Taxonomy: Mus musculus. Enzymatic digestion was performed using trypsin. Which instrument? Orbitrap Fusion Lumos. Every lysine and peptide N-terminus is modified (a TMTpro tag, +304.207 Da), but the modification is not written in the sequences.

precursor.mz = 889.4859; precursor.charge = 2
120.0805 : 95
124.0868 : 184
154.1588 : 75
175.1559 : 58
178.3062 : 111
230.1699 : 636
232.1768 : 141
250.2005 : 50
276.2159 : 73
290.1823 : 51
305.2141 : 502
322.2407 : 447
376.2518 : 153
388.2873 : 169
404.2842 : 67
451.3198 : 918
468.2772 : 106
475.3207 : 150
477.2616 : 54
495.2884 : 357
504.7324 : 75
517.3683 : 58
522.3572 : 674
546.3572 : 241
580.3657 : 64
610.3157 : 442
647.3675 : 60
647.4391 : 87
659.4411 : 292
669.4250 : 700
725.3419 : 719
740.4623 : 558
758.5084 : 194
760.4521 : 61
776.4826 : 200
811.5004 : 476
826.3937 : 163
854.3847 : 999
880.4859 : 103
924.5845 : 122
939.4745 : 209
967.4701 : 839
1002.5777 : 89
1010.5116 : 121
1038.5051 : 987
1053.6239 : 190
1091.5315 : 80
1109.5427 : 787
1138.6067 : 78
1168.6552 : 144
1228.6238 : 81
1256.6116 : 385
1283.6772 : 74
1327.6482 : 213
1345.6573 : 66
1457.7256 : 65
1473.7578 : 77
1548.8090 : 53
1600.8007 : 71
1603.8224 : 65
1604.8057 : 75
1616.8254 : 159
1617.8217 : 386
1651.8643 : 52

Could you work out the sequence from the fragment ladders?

The precursor m/z of 889.4859 at charge 2+ translates to a neutral mass of 1776.957 Da.

Reading from the C-terminal end, the y series starts at water plus a proton (19.018):
y1 451.3198: +432.3020 = K(+304.21)
y2 522.3572: +71.0374 = A
y3 669.4250: +147.0678 = F
y4 740.4623: +71.0373 = A
y5 811.5004: +71.0381 = A
y6 924.5845: +113.0841 = L/I
y7 1053.6239: +129.0394 = E
y8 1168.6552: +115.0313 = D
y9 1283.6772: +115.0220 = D
Mass difference, last y ion to MH+: 494.29 = W(+3.99) with the terminal +304.21

b-ion series, N-terminus onward, starting at 1.007 (a proton):
b1 495.2884: +494.2811 = W(+3.99) with the terminal +304.21
b2 610.3157: +115.0273 = D
b3 725.3419: +115.0262 = D
b4 854.3847: +129.0428 = E
b5 967.4701: +113.0854 = L/I
b6 1038.5051: +71.0350 = A
b7 1109.5427: +71.0376 = A
b8 1256.6116: +147.0689 = F
b9 1327.6482: +71.0366 = A
Whole peptide (MH+, less water) minus the last b ion: 432.31 = K(+304.21)

The match is W(kyn)DDELAAFAK (calculated mass 1776.954 Da). The mass differences alone cannot distinguish L from I.

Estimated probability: 0.90
Fragment matches: 451.32 is y1, 522.36 is y2, 669.43 is y3, 740.46 is y4, 811.50 is y5, 924.58 is y6, 1053.62 is y7, 1168.66 is y8, 1283.68 is y9, 495.29 is b1, 610.32 is b2, 725.34 is b3, 854.38 is b4, 967.47 is b5, 1038.51 is b6, 1109.54 is b7, 1256.61 is b8, 1327.65 is b9, 1091.53 is b7-H2O, 826.39 is a4, 939.47 is a5, 1010.51 is a6, 1228.62 is a8, 880.49 is parent-H2O 2+, 120.08 is imm. F, 305.21 is tag ion